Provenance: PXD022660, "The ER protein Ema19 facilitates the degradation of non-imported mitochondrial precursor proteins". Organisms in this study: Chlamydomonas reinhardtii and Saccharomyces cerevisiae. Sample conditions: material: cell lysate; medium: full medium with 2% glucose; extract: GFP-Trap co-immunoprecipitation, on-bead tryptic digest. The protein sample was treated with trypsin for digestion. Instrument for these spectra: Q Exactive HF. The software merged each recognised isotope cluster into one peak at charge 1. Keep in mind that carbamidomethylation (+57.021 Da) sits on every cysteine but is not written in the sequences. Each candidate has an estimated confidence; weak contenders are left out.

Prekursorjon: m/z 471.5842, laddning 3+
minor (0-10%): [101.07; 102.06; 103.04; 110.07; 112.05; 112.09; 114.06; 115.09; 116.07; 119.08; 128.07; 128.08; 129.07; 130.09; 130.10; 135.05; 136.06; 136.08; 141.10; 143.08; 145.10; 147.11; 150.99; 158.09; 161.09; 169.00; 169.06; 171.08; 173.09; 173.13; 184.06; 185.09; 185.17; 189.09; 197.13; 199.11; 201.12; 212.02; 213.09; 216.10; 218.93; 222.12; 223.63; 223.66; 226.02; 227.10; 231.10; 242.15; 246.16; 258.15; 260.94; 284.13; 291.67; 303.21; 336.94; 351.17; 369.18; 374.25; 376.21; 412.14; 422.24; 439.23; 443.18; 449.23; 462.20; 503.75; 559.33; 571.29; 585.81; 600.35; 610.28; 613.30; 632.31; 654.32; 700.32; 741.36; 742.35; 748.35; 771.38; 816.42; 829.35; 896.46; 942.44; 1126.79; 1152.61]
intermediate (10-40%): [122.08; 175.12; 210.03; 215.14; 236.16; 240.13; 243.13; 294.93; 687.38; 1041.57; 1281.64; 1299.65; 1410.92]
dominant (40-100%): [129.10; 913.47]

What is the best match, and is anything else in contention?
IEEKPESEPAKR (99%)

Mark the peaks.
imm E (102.06), imm R-NH3 (112.09), y1-NH3 (158.09), y1 (175.12), int(PE-CO) (199.11), a2 (215.14), int(PE) (227.10), y4^2 (236.16), int(EK-H2O) (240.13), b2 (243.13), int(EK) (258.15), y5-H2O^2 (291.67), y2 (303.21), y3 (374.25), int(PESE) (443.18), y10^2 (585.81), y5 (600.35), y6 (687.38), y7 (816.42), y8-NH3 (896.46), y8 (913.47), b8 (942.44), y9 (1041.57), y10-H2O (1152.61), y11-H2O (1281.64), y11 (1299.65)

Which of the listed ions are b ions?
b2 and b8.

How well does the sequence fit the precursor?
The error is 0.0 ppm relative to the theoretical m/z of 471.5842.

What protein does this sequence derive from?
Poly(A) RNA polymerase protein 2 (PAP2, P53632, Saccharomyces cerevisiae), residues 549 to 560.

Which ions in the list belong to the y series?
y1, y2, y3, y4, y5, y6, y7, y8, y9, y10 and y11.